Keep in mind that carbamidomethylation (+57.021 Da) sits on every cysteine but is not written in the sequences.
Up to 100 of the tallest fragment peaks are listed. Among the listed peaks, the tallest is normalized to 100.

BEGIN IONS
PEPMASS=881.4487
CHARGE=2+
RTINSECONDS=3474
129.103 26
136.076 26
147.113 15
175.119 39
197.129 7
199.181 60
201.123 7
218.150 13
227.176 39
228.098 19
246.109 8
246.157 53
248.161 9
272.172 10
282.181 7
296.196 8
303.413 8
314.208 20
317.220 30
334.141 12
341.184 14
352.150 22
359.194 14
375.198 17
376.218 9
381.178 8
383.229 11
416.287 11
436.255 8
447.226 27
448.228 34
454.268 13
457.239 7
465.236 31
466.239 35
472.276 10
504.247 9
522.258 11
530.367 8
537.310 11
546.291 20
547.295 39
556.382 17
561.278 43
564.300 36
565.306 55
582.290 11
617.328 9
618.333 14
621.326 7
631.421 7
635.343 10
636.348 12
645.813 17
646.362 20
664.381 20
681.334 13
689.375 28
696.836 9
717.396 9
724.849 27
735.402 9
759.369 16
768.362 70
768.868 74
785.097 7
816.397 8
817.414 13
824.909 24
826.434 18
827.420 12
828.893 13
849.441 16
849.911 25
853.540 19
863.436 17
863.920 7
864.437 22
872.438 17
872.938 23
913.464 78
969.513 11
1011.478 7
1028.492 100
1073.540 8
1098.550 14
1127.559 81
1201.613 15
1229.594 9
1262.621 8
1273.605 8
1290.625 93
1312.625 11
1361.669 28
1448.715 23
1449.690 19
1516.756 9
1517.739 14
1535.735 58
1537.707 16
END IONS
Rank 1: LLSSAYVDSHKWEAR
How sure: near certain, 99%
PTMs: none
Elemental formula: C79H120N22O24
Calculated monoisotopic mass: 1760.8846 Da
Share of listed intensity explained: 61%
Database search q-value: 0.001
Protein's organism: Homo sapiens
Peptide ends: one end was not made by the enzyme
Order not fixed by the main ion series: none
What each peak is:
m/z 136.076: imm(Y)
m/z 175.119: y1
m/z 199.181: a2
m/z 201.123: internal LS
m/z 227.176: b2
m/z 228.098: internal SSA-H2O
m/z 246.109: internal SSA
m/z 246.157: y2
m/z 296.196: b3-H2O
m/z 314.208: b3
m/z 359.194: internal LSSA
m/z 375.198: y3
m/z 383.229: b4-H2O
m/z 448.228: y7-H2O^2+
m/z 454.268: b5-H2O
m/z 457.239: y7^2+
m/z 472.276: b5
m/z 561.278: y4
m/z 617.328: b6-H2O
m/z 635.343: b6
m/z 645.813: y10^2+
m/z 681.334: y11^2+
m/z 689.375: y5
m/z 724.849: y12^2+
m/z 759.369: y13-H2O^2+
m/z 768.362: y13^2+
m/z 768.868: y13^2+ M+1
m/z 816.397: y14-NH3^2+
m/z 824.909: y14^2+
m/z 826.434: y6
m/z 849.441: b8
m/z 872.438: precursor-H2O^2+
m/z 872.938: precursor-NH3^2+
m/z 913.464: y7
m/z 1011.478: y8-NH3
m/z 1028.492: y8
m/z 1073.540: b10
m/z 1127.559: y9
m/z 1201.613: b11
m/z 1273.605: y10-NH3
m/z 1290.625: y10
m/z 1361.669: y11
m/z 1448.715: y12
m/z 1516.756: b13
m/z 1517.739: y13-H2O
m/z 1535.735: y13

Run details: Species: Homo sapiens. Conditions of this sample: material: anti-Flag immunoprecipitate from whole-cell lysate; extract: Flag affinity pull-down, SDS-PAGE gel bands. The sample was digested using trypsin. Instrument: Q Exactive HF (fragmentation by HCD).